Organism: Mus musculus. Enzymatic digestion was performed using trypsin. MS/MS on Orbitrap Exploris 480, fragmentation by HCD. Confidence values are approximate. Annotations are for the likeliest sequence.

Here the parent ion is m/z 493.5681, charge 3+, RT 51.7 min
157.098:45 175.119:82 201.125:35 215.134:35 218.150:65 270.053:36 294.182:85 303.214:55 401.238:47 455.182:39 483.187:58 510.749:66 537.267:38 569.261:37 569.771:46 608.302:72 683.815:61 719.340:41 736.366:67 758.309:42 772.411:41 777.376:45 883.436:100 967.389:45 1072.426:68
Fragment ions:
m/z 883.44: y7
m/z 294.18: y2
m/z 608.30: y5
m/z 736.37: y6
m/z 510.75: y8²⁺
m/z 483.19: internal-SEEH
m/z 719.34: y6-NH3
m/z 201.13: b2
Rank 1: LSEEHFQGQEFK, confident, 99%
Modified residues: none
Theoretical neutral mass: 1477.6838 Da
Precursor error: -0.9 ppm
Share of listed intensity explained: 39%
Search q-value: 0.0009
Protein match: Methionine synthase (Mtr, A6H5Y3)
Protein positions: 33-44
Observed mass: 1477.682 Da